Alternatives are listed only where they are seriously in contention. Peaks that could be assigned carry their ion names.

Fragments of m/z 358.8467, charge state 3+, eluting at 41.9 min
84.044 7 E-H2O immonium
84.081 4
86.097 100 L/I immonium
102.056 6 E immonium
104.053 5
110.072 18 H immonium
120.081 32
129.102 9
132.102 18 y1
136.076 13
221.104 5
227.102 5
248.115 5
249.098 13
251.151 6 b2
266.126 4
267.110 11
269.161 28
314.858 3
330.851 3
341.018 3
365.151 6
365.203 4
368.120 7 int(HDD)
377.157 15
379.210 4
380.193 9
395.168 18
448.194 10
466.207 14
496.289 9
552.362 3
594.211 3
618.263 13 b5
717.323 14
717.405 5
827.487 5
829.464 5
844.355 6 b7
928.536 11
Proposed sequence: LHHDDPEVL [0.98]
Mods: none
Theoretical neutral mass: 1073.5142 Da
Precursor error: +3.8 ppm
Explained intensity: 39%
Bonds covered: 4 of 8
Precursor neutral mass: 1073.518 Da
Stretches of unproven order: L1-H2, H3-D5, P6-E7

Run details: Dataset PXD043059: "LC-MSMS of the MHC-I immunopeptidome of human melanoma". The sample comes from Homo sapiens. Conditions of this sample: extract: MHC class I immunoprecipitated peptides. The samples were not digested with a protease. Mass spectrometer: orbitrap.